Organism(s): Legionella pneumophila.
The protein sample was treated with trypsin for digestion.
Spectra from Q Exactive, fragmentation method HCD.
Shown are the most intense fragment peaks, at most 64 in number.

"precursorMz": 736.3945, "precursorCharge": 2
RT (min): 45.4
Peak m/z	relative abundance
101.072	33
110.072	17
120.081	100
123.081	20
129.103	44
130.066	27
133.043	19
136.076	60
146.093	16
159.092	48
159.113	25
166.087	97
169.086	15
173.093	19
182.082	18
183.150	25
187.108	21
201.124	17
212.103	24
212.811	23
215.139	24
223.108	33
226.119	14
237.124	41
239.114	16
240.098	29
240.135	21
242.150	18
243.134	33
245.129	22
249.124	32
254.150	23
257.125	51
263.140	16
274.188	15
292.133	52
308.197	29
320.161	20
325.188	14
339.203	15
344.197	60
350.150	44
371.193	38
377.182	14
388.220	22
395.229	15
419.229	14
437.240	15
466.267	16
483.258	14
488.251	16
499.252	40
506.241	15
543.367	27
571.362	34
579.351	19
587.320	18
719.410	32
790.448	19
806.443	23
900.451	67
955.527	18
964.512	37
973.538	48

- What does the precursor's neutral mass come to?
  1470.774 Da, obtained as 2 × (m/z − 1.00728).

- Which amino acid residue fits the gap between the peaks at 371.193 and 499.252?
  gap=128.059; residue=glutamine (Q); residue mass=128.059

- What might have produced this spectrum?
  LEQQPPISALGTAF (0.99)

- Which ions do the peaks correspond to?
  imm(Q) 101.072 | imm(F) 120.081 | y1 166.087 | a2 215.139 | y2 237.124 | int. ALG 242.150 | b2 243.134 | int. PPI 308.197 | y3-H2O 320.161 | b3 371.193 | y4-H2O 377.182 | int. PPIS 395.229 | int. PPISA 466.267 | b4 499.252 | int. PPISAL 579.351 | b7 806.443 | y10-H2O 955.527 | b9 964.512 | y10 973.538

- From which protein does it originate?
  Zinc metalloprotease (rseP, A0AAN5PJN1), residues 341 to 354 (other genes whose proteins hold it: 1).

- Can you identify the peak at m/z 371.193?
  m/z 371.193 is due to b3, that is, the first 3 residues (LEQ), charge 1+.